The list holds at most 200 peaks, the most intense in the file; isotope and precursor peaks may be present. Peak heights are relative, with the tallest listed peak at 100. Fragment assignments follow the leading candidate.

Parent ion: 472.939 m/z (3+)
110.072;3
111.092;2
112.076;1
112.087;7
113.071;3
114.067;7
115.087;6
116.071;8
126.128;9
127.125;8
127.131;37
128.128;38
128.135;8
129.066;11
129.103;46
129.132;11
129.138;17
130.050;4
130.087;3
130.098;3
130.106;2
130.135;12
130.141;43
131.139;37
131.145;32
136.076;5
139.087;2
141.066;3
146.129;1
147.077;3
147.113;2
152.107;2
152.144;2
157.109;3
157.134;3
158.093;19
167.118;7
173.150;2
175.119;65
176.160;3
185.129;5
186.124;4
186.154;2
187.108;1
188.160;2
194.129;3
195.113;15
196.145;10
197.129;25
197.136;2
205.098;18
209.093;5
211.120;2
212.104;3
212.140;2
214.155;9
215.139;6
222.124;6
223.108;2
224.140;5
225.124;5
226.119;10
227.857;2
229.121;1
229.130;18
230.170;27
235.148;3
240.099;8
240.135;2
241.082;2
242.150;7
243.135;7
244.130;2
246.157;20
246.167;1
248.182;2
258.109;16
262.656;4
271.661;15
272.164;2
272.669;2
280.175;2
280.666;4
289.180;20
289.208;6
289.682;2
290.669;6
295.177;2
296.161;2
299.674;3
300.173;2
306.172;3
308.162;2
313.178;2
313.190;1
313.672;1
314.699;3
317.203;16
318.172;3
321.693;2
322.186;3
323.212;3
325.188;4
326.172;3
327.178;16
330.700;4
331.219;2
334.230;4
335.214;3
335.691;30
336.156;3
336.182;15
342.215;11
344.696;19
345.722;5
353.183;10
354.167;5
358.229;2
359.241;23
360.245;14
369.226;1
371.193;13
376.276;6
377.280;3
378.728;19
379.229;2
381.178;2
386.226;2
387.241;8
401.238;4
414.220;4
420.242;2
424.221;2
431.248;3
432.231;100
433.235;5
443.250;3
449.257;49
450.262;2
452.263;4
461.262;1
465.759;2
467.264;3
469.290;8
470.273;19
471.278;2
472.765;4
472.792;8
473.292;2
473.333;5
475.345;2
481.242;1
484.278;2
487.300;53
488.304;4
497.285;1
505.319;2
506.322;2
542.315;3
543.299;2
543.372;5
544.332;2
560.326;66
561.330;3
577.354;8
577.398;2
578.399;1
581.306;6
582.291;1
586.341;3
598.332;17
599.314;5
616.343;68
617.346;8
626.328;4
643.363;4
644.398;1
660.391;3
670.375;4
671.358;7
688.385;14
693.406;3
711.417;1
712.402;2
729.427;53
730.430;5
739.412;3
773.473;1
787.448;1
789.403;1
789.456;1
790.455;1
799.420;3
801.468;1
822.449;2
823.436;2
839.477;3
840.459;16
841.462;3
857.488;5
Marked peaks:
y1+ +R: 175.119
y2+ +A: 246.157
y3+ +L: 359.241
y4+ +Q: 487.300
y5+ +E: 616.343
y6+ +L: 729.427
y7+ +Q: 857.488
b3+ +SDK(tmt): 560.326
b3++: 280.666
b4+ +Q: 688.385
b4++: 344.696
b5+ +L: 801.468
b5++: 401.238
b6++ +E: 465.759
y1-H2O+: 157.109
y1-NH3+: 158.093
y2-NH3+: 229.130
y3-NH3+: 342.215
y4-H2O+: 469.290
y4-NH3+: 470.273
y5-H2O+: 598.332
y5-NH3+: 599.314
y6-H2O+: 711.417
y6-NH3+: 712.402
y7-H2O+: 839.477
y7-NH3+: 840.459
y7-H2O++: 420.242
b3-H2O+: 542.315
b3-NH3+: 543.299
b3-H2O++: 271.661
b4-H2O+: 670.375
b4-NH3+: 671.358
b4-H2O++: 335.691
b4-NH3++: 336.182
a4+: 660.391
a5+: 773.473
precursor-NH3+++: 467.264
internal-LA-CO: 157.134
internal-LA: 185.129
internal-QL-CO: 214.155
internal-LE-CO: 215.139
internal-LE-H2O: 225.124
internal-EQ-H2O: 240.099
internal-QL: 242.150
internal-LE: 243.135
internal-EQ: 258.109
internal-QLA: 313.190
internal-QLE-H2O: 353.183
internal-QLE: 371.193
internal-DK(tmt): 473.292
internal-LEQL: 484.278
imm. R-NH3: 112.087
intact tag: 230.170
reporter ion: 126.128
reporter ion: 127.125
reporter ion: 127.131
reporter ion: 128.128
reporter ion: 128.135
reporter ion: 129.132
reporter ion: 129.138
reporter ion: 130.135
reporter ion: 130.141
reporter ion: 131.139
reporter ion: 131.145
b3-H2O++ isotope: 272.164
y4-NH3+ isotope: 471.278
y4+ isotope: 488.304
b3+ isotope: 561.330
y5+ isotope: 617.346
y6+ isotope: 730.430
y7-NH3+ isotope: 841.462
Likeliest peptide: SDK(tmt)QLEQLAR
Assignment confidence: 99%
Elemental formula: C57[13C]4H106N17[15N]O20 | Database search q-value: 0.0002 | Neutral mass: 1415.795 Da | Stretches of unproven order: S1-K3

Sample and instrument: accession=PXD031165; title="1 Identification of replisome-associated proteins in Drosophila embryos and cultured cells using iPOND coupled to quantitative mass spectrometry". Sample origin: Drosophila melanogaster. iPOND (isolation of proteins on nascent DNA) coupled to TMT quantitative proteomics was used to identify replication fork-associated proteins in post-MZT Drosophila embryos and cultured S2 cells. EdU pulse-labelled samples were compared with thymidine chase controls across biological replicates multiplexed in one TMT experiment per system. The sample: extract: iPOND streptavidin pull-down of EdU-labelled nascent chromatin; multiplexed conditions: EdU pulse and thymidine chase replicates. Protein digestion was performed with trypsin. For these spectra the fragmentation method was HCD.